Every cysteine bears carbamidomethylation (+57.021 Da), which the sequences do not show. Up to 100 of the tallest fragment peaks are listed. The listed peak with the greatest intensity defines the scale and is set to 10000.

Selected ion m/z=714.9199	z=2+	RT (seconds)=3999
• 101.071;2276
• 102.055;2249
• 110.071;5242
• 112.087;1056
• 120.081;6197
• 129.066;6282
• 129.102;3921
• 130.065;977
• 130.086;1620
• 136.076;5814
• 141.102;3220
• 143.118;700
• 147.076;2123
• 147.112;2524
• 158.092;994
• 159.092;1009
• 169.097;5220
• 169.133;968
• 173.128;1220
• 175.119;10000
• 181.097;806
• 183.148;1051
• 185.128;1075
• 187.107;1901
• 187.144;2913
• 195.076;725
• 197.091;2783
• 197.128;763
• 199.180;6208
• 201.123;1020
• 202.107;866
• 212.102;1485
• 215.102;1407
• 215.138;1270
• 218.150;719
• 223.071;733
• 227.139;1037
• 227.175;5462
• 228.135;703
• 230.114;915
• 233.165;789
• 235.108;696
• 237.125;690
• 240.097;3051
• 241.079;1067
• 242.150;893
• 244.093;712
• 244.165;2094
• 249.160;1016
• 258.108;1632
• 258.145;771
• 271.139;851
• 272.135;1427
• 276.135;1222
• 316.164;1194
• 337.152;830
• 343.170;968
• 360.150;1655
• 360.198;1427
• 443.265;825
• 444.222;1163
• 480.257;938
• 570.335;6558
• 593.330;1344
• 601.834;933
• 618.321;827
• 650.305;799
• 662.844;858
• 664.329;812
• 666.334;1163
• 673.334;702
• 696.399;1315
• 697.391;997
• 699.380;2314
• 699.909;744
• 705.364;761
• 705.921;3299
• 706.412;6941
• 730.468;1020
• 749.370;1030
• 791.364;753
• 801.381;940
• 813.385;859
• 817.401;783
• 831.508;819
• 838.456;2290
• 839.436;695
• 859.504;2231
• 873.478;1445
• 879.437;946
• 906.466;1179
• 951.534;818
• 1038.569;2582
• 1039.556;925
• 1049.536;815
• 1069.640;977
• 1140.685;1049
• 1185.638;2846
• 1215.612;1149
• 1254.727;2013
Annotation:
| m/z | ion |
|---|---|
| 175.119 | y1 |
| 360.198 | y3 |
| 570.335 | y5 |
| 699.380 | y6 |
| 601.834 | y10²⁺ |
| 227.175 | b2 |
| 730.468 | b6 |
| 859.504 | b7 |
| 1069.640 | b9 |
| 1140.685 | b10 |
| 1254.727 | b11 |
| 158.092 | y1-NH3 |
| 272.135 | y2-NH3 |
| 343.170 | y3-NH3 |
| 838.456 | y7-NH3 |
| 951.534 | y8-NH3 |
| 1038.569 | y9-NH3 |
| 1185.638 | y10-NH3 |
| 443.265 | b4-H2O |
| 199.180 | a2 |
| 831.508 | a7 |
| 705.921 | precursor-H2O²⁺ |
| 706.412 | precursor-NH3²⁺ |
| 102.055 | imm E |
| 112.087 | imm R-NH3 |
| 120.081 | imm F |
Top hit: ILFSIREPIANR
Reliability: secure, 99%
Molecular formula: C65H109N19O17; Calculated monoisotopic mass: 1427.8249 Da; Share of listed intensity explained: 40%; Backbone bonds with an ion: 6 of 11; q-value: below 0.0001; Taxon: Mus musculus; Measured neutral mass: 1427.825 Da

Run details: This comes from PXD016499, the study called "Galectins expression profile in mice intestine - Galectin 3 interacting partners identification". Sample from Mus musculus. Sample conditions: strain: C57BL/6; material: jejunum enterocytes. The protease used was trypsin. Fragmentation technique: HCD.